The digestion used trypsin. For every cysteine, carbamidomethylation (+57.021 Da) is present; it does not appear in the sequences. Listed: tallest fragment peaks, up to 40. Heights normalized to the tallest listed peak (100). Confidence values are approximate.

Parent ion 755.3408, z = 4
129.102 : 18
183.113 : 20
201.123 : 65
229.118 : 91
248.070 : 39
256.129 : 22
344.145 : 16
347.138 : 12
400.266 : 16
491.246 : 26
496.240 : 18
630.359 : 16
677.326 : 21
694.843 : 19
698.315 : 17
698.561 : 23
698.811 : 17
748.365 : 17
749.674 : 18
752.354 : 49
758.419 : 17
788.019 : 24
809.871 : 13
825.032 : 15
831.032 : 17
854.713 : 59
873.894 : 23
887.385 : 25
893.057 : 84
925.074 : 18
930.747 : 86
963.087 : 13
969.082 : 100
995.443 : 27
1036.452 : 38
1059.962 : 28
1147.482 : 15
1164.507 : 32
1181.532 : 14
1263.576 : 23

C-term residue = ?
Arginine, i.e. R.

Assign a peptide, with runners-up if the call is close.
{"IDLDAEDKEENGADDRTEEDQTEKPR": 0.99}

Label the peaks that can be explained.
- 400.266: y3+
- 630.359: y5+
- 758.419: y6+
- 694.843: y11++
- 752.354: y12++
- 809.871: y13++
- 873.894: y15++
- 995.443: y17++
- 1059.962: y18++
- 749.674: y19+++
- 1181.532: y20++
- 788.019: y20+++
- 831.032: y21+++
- 854.713: y22+++
- 893.057: y23+++
- 930.747: y24+++
- 698.315: y24++++
- 969.082: y25+++
- 229.118: b2+
- 201.123: a2+
- 344.145: DLD internal
- 698.561: y24++++ isotope
- 698.811: y24++++ 2nd isotope
Probably co-isolated: SCVQCQAWGTGEK, 2+, precursor 755.82. Ions: b2+ 248.070, b3+ 347.138, y5+ 491.246, y6+ 677.326, y7+ 748.365, y9+ 1036.452, y10+ 1164.507, y11+ 1263.576